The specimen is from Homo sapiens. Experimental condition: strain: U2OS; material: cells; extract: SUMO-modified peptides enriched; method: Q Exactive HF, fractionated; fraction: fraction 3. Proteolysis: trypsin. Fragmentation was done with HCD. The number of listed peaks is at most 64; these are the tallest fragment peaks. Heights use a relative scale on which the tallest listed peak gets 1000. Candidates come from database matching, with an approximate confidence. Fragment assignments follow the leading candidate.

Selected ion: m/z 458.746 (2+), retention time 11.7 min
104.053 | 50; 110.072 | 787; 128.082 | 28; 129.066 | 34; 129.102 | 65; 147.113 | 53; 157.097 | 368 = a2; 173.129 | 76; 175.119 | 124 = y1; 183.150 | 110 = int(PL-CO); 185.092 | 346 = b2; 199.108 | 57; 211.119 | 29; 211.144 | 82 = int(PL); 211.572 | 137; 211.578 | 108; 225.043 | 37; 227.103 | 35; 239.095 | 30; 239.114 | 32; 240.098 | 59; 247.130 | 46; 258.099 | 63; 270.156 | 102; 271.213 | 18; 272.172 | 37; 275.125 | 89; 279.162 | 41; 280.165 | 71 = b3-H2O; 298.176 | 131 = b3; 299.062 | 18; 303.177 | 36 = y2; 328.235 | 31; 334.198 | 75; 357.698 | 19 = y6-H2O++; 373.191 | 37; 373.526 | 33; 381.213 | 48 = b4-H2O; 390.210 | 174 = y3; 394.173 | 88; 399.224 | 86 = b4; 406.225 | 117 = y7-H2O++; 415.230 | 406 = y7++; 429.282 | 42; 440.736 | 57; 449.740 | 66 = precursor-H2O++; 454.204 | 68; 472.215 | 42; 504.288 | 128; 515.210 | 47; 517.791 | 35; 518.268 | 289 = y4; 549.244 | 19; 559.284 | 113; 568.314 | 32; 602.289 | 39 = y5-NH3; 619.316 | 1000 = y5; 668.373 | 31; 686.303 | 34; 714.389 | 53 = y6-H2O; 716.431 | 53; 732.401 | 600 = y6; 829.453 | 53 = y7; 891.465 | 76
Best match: SPLTQSQR
Assignment confidence: near certain, 99%
Close rivals: none
Chemical formula: C37H65N13O14
Calculated mass: 915.4774 Da
Observed mass: 915.477 Da